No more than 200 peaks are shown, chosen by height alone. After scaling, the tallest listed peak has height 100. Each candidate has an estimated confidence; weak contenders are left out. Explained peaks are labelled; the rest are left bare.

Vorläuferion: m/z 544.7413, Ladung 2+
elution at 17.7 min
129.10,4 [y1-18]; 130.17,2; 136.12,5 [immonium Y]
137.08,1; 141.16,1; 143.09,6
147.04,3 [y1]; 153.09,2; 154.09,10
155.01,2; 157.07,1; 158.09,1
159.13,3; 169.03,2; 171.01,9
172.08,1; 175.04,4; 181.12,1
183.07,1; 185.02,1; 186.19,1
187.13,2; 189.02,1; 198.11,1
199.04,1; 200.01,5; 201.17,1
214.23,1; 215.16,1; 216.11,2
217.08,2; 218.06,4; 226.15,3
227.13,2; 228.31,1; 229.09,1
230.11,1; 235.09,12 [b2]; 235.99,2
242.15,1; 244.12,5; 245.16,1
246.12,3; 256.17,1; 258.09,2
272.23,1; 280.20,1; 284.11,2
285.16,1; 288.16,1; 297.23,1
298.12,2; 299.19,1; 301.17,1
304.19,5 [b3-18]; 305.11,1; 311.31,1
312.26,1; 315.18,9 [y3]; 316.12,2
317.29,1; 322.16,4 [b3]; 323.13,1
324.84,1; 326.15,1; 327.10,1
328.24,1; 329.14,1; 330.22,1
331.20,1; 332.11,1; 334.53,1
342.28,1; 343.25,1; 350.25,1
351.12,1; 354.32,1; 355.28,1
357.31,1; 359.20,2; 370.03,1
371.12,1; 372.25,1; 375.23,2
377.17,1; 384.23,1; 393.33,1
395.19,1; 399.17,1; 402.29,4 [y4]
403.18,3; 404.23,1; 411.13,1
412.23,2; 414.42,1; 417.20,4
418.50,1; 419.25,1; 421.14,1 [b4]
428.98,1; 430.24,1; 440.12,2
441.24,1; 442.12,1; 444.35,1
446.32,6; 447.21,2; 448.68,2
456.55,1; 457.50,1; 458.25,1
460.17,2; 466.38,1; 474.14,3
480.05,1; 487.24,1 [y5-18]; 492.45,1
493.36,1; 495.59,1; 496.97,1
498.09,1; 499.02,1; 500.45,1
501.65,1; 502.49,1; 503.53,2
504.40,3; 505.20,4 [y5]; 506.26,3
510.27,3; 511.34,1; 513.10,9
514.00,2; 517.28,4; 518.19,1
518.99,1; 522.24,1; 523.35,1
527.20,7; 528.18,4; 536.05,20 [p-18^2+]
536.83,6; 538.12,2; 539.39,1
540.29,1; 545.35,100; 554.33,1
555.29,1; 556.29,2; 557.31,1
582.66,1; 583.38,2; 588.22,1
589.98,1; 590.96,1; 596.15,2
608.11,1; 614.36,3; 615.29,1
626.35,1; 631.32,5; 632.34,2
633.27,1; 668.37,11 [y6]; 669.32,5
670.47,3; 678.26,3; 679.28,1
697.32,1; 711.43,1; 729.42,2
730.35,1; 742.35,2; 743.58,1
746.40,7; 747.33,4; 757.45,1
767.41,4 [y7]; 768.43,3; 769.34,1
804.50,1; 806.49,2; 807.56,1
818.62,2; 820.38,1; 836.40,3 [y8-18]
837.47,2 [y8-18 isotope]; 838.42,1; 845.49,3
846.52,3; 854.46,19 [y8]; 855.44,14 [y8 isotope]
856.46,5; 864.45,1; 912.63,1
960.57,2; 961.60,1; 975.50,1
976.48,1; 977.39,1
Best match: SM(ox)SVYCSPAK
Conf.: 99%
PTMs: oxidation on M2; Mass error: +0.2 ppm; Bond coverage: 7 of 9; Protein: Sarcoplasmic/endoplasmic reticulum calcium ATPase 1 (Atp2a1, Q8R429); Organism: Mus musculus

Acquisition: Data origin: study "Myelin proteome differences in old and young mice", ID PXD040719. The sample was sourced from Mus musculus. Recorded for this sample: strain: C57BL/6J; material: sciatic nerve myelin fraction (pooled nerves); extract: myelin isolated by sucrose gradient ultracentrifugation. The digest was prepared with trypsin. The measurements used Orbitrap Fusion Lumos as the mass spectrometer and HCD for fragmentation. Fragment m/z values are accurate only to about 0.5.